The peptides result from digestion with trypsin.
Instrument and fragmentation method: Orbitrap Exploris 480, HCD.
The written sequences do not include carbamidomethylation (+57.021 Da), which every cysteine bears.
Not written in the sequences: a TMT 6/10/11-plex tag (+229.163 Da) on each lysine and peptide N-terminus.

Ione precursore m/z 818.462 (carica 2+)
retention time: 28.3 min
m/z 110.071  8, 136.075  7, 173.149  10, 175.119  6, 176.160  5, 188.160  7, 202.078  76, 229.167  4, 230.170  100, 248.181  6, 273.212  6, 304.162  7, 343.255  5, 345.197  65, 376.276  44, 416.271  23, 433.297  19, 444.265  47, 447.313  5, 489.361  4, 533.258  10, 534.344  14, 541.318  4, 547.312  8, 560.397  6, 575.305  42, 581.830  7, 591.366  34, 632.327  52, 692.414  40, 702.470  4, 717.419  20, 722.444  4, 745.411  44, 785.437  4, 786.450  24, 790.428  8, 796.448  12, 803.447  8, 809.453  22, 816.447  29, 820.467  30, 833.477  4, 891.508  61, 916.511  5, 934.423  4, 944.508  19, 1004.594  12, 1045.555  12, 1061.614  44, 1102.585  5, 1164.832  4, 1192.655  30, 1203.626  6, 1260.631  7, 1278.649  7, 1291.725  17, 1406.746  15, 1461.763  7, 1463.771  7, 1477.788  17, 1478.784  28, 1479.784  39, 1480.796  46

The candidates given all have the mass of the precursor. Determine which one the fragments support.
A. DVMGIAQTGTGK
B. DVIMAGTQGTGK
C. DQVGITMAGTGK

Which one? A, DVMGIAQTGTGK. Matching the b and y ions to the spectrum gives 21 for A, 14 for B and 10 for C.

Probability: 0.99
Peak annotations: [(230.170, "whole tag"), (345.197, "b1"), (891.508, "y7"), (632.327, "b4"), (444.265, "b2"), (1061.614, "y9"), (745.411, "b5"), (376.276, "y1"), (575.305, "b3"), (692.414, "y5"), (591.366, "y4"), (820.467, "y6"), (1192.655, "y10"), (816.447, "b6"), (416.271, "a2"), (809.453, "parent-H2O^2"), (717.419, "a5"), (944.508, "b7"), (433.297, "y2"), (1291.725, "y11"), (534.344, "y3"), (1004.594, "y8"), (1045.555, "b8"), (547.312, "a3"), (803.447, "y6-NH3"), (1203.626, "b10"), (1102.585, "b9"), (916.511, "a7")]